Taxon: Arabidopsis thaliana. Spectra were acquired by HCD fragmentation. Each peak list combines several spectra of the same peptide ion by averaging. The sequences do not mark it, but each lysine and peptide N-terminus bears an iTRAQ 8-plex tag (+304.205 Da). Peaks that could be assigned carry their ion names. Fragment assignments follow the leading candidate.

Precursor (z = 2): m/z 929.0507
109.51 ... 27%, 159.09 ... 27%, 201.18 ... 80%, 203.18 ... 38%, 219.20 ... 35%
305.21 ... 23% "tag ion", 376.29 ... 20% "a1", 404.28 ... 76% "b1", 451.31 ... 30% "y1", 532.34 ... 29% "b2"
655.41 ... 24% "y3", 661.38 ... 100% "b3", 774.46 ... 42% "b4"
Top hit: VQEIVSEIFGK
Conf.: high, 99%
Competing matches: none found
PTMs: only the fixed ones
Calculated monoisotopic mass: 1856.0869 Da
Intensity explained: 62%
Backbone bonds with an ion: 6 of 10
From protein: Heat shock 70 kDa protein 9, mitochondrial (HSP70-9, Q8GUM2)
Position in protein: 393-403